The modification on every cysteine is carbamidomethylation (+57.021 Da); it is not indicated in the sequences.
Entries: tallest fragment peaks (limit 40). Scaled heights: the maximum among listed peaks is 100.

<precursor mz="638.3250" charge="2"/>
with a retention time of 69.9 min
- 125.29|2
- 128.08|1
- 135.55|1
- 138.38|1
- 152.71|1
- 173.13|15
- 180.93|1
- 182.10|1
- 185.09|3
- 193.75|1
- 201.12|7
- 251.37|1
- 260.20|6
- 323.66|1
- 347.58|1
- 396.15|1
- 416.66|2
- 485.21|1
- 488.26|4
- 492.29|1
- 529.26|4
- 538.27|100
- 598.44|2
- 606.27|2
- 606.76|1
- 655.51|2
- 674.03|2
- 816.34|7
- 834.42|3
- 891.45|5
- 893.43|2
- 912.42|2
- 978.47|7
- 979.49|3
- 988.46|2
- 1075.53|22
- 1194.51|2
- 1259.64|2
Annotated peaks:
ion	m/z
y2	260.20
y7	834.42
y8	891.45
y9	978.47
y10	1075.53
y10++	538.27
b2	201.12
b6	529.26
a2	173.13
internal PS	185.09
Best candidate: SLPSGSSK[Succinyl]GDLK, 0.85
PTMs: succinylation on K8
Elemental formula: C53H90N14O22
Theoretical neutral mass: 1274.6354 Da
Precursor mass error: +0.0 ppm
Bond coverage: 6 of 11
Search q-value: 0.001
From protein: Enoyl-[acyl-carrier-protein] reductase, mitochondrial (ETR1, P38071)
Residues: 102-113
Residues the ladder does not order: S1-L2, S7-D10, L11-K12

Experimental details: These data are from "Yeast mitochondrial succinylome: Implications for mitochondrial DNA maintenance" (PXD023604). The origin of the sample is Saccharomyces cerevisiae. Conditions of this sample: material: mitochondria (mitoplasts); genotype: wild type; extract: anti-succinyllysine enrichment. Protease for the digest: trypsin. Note that the data were acquired on LTQ Orbitrap Elite with HCD fragmentation.